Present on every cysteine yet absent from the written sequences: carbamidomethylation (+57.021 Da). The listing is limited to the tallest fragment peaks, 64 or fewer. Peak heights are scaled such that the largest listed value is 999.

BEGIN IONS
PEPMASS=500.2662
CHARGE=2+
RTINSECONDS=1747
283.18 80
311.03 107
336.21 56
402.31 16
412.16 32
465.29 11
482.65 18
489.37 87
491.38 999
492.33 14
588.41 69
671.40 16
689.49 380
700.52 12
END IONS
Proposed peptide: FYTVSNIR [99%]
Mods: none | Explained intensity: 97% | Bond coverage: 4 of 7 | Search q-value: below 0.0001
Fragment annotation: a2 at 283.18, b2 at 311.03, y6-H2O^2 at 336.21, y3 at 402.31, b3 at 412.16, y4 at 489.37, p-H2O^2 at 491.38, y5 at 588.41, y6-H2O at 671.40, y6 at 689.49

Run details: organism=Verticillium longisporum. Conditions of this sample: strain: Vl43; material: culture supernatant (exoproteome); medium: simulated xylem medium; time: 4 days in test medium after 4 days pre-culture. For digestion, trypsin was used. Mass spectrometer LTQ Orbitrap Velos, fragmentation CID. The fragment scans are low resolution (about ±0.5 m/z).